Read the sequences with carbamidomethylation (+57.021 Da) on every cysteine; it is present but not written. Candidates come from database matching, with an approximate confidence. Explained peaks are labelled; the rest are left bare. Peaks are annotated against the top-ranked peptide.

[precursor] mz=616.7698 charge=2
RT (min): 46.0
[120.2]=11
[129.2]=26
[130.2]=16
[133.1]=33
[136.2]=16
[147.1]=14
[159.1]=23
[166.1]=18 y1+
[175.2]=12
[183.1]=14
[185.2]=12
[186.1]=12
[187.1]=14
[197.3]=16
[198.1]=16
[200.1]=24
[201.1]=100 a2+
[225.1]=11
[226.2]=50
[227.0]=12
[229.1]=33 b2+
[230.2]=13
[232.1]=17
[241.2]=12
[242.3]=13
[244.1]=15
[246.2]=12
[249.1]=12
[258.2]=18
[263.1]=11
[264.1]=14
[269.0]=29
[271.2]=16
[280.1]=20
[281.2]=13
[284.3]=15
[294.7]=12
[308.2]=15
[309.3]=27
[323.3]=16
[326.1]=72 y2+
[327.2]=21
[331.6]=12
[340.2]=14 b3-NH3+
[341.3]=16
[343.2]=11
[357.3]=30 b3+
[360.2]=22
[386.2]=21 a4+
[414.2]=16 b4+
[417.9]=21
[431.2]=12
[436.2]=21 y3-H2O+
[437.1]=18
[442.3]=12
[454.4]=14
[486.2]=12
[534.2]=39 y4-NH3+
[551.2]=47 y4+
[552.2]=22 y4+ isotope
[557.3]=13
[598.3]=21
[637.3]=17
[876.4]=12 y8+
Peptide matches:
  DIQGPGNPQCF (confident)
Modified residues: only the fixed ones; Elemental formula: C52H77N15O18S; Matched intensity: 34%; Cleavage: one end was not made by the enzyme

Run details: Species of origin: Homo sapiens. Conditions of this sample: run type: fraction series; strain: HCCLM3; material: cultured cells; health: hepatocellular carcinoma; medium: DMEM with 10% fetal bovine serum; extract: whole-cell lysate tryptic peptides, high-pH reversed-phase fractionated; fraction: 2. Protein digestion was performed with trypsin. Fragmentation was carried out by HCD, with Q Exactive HF as the instrument. Fragment masses are of low resolution, good to about 0.5 m/z.